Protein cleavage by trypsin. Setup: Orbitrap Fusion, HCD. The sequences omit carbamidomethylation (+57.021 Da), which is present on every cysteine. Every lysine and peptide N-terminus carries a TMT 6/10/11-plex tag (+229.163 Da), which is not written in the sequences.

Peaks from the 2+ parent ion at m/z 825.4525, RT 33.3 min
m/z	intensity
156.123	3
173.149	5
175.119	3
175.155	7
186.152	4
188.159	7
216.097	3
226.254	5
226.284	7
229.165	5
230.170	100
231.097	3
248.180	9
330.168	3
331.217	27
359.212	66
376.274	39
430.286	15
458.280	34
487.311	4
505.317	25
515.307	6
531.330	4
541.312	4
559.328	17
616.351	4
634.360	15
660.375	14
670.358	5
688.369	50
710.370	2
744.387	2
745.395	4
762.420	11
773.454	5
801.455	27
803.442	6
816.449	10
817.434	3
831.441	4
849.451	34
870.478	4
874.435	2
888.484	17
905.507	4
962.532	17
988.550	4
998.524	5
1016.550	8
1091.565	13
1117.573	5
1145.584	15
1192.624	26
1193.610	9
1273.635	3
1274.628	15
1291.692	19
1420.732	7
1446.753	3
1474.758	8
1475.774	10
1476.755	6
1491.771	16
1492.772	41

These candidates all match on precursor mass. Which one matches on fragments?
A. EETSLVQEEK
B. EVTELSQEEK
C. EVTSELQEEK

EVTELSQEEK, listed as B.

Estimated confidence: very high
Fragment annotation: 376.274 = y1 +K | 505.317 = y2 +E | 634.360 = y3 +E | 762.420 = y4 +Q | 849.451 = y5 +S | 962.532 = y6 +L | 1192.624 = y8 +TE | 1291.692 = y9 +V | 359.212 = b1 +E | 458.280 = b2 +V | 559.328 = b3 +T | 688.369 = b4 +E | 801.455 = b5 +L | 888.484 = b6 +S | 1016.550 = b7 +Q | 1145.584 = b8 +E | 1274.628 = b9 +E | 487.311 = y2-H2O | 616.351 = y3-H2O | 745.395 = y4-NH3 | 831.441 = y5-H2O | 541.312 = b3-H2O | 670.358 = b4-H2O | 870.478 = b6-H2O | 331.217 = a1 | 430.286 = a2 | 531.330 = a3 | 660.375 = a4 | 773.454 = a5 | 988.550 = a7 | 816.449 = precursor-H2O++ | 216.097 = internal SQ | 231.097 = internal TE | 330.168 = internal VTE | 230.170 = intact tag